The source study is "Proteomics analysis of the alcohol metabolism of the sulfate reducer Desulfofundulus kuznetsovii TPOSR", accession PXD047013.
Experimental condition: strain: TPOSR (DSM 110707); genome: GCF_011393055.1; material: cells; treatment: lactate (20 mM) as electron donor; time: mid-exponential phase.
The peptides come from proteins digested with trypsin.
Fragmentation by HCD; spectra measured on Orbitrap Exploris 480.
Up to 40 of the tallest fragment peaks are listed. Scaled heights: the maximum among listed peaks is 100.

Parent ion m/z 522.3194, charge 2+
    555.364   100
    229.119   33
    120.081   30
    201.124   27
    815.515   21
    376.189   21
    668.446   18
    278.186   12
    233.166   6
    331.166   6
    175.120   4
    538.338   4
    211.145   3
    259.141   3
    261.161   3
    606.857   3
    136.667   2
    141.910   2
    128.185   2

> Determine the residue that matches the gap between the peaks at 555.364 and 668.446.
The gap comes to 113.082. The residue that fits is leucine or isoleucine (L/I), residue mass 113.084.

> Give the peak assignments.
175.120 (y1 +R), 555.364 (y5), 278.186 (y5++), 668.446 (y6 +I), 815.515 (y7 +F), 229.119 (b2 +DL), 376.189 (b3 +F), 538.338 (y5-NH3), 201.124 (a2), 211.145 (int. IP), 233.166 (int. LF-CO), 261.161 (int. LF), 120.081 (imm F)

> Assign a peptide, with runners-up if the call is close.
DLFIPLLGR
Estimated confidence: high
Other candidates: n/a

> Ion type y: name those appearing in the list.
y1, y5, y6 and y7.

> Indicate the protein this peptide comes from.
tetrahydrofolate synthase (GFC01_12430, A0A6N7ISC5, Desulfofundulus thermobenzoicus), residues 309 to 317 (shared; other genes: 1).